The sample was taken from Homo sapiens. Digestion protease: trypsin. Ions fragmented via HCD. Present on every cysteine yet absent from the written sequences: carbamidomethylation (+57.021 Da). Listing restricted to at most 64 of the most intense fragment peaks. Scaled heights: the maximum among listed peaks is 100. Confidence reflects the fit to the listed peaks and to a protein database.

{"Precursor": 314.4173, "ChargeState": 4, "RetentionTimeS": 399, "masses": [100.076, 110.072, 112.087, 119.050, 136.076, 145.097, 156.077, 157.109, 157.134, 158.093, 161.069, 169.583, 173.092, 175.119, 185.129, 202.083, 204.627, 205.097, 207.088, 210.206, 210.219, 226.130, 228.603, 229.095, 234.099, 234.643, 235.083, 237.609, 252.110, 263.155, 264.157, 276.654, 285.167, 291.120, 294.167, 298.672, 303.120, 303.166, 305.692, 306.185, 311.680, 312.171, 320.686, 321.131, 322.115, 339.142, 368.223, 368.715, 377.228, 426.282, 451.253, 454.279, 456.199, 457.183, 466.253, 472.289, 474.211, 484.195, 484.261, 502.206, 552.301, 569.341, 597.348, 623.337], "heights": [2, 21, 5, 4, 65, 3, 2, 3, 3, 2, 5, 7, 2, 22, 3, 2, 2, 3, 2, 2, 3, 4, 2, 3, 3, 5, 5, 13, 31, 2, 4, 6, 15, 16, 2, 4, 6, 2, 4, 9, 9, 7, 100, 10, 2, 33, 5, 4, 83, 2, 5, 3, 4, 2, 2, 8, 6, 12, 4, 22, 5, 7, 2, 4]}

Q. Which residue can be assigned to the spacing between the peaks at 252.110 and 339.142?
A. The gap equals 87.032 and corresponds to serine (S), which has a residue mass of 87.032.

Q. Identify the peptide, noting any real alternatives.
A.
- HNSYLATHRR (confidence 0.99)

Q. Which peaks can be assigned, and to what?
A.
- y1, 175.119
- y3 2+, 234.643
- y4 2+, 285.167
- y5 2+, 320.686
- y6 2+, 377.228
- b2, 252.110
- b3, 339.142
- b4, 502.206
- y1-H2O, 157.109
- y1-NH3, 158.093
- y3-NH3, 451.253
- y3-NH3 2+, 226.130
- y4-NH3, 552.301
- y4-NH3 2+, 276.654
- y5-NH3, 623.337
- y5-H2O 2+, 311.680
- y5-NH3 2+, 312.171
- y6-H2O 2+, 368.223
- y6-NH3 2+, 368.715
- b2-H2O, 234.099
- b2-NH3, 235.083
- b3-H2O, 321.131
- b3-NH3, 322.115
- b3-H2O 2+, 161.069
- b4-H2O, 484.195
- a4, 474.211
- int AT-CO, 145.097
- int LA-CO, 157.134
- int AT, 173.092
- int LA, 185.129
- int NS, 202.083
- int HR, 294.167
- int ATHR, 466.253
- imm. H, 110.072
- imm. R-NH3, 112.087
- imm. Y, 136.076

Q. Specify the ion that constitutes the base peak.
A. m/z 320.686: y5 2+, the last 5 residues (ATHRR), charge 2+.

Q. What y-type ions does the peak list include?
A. y1, y3, y4, y5 and y6.

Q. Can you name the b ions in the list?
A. b2, b3 and b4.

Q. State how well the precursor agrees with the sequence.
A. The calculated m/z is 314.4167, so the error is +1.9 ppm.